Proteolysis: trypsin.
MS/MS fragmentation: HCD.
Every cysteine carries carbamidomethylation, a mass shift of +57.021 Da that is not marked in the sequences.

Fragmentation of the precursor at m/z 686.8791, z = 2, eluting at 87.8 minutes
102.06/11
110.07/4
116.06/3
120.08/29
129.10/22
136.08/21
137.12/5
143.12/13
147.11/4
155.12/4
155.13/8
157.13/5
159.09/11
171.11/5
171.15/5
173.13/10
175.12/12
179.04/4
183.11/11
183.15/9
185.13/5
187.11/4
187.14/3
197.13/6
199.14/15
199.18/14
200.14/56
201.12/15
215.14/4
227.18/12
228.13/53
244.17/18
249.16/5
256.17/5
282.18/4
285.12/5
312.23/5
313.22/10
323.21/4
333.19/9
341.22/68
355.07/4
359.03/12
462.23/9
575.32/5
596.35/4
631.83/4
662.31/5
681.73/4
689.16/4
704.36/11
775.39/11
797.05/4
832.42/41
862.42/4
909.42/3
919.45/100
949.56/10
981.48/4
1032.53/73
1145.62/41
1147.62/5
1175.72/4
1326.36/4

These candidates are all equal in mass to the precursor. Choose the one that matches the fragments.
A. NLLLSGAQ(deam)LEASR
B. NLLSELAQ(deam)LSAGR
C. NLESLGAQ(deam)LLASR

Chosen: A (NLLLSGAQ(deam)LEASR). b and y ions that find a matching peak: 12 for A, 5 for B and 4 for C.

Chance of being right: 0.99
Identified fragments:
ion	m/z
imm E	102.06
internal LS-CO	173.13
y1	175.12
internal LS-H2O	183.11
internal LL-CO	199.18
a2	200.14
internal LS	201.12
internal LL	227.18
b2	228.13
a3	313.22
b3-H2O	323.21
y3	333.19
b3	341.22
y4	462.23
y5	575.32
y6	704.36
y7	775.39
y8	832.42
y9	919.45
y10	1032.53
y11	1145.62